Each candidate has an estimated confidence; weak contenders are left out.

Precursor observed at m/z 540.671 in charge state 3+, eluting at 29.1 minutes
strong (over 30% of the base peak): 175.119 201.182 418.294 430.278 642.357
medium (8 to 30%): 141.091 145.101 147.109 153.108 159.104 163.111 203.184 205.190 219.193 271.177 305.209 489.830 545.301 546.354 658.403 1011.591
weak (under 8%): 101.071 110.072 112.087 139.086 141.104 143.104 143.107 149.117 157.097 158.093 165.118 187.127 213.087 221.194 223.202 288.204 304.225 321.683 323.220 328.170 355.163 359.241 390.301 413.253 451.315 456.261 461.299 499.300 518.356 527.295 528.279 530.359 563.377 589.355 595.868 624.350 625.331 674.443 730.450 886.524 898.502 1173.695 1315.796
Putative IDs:
#1 (itraq8)-LQK(itraq8)PN(deam)AAIR, high, 99%
Mods: an iTRAQ 8-plex tag on the N-terminus, an iTRAQ 8-plex tag on K3 and deamidation on N5
Calculated monoisotopic mass: 1618.9980 Da
Bonds covered: 8 of 8
Neutral mass: 1618.991 Da
Residues the ladder does not order: none
Labelled peaks:
175.119 y1
288.204 y2
359.241 y3
430.278 y4
545.301 y5
642.357 y6
321.683 y6^2+
418.294 b1
546.354 b2
489.830 b3^2+
595.868 b5^2+
158.093 y1-NH3
271.177 y2-NH3
413.253 y4-NH3
528.279 y5-NH3
625.331 y6-NH3
1173.695 b5-NH3
1315.796 b7-NH3
658.403 b7-NH3^2+
390.301 a1
518.356 a2
213.087 internal-PN(deam)
355.163 internal-PN(deam)AA
530.359 internal-K(itraq8)P
101.071 imm Q
112.087 imm R-NH3

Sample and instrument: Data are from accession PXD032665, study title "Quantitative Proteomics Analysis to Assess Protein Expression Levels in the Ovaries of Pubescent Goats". organism=Capra hircus. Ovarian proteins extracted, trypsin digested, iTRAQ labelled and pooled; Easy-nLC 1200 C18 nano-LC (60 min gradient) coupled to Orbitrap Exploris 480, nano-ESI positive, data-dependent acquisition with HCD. Enzyme used for proteolysis: trypsin.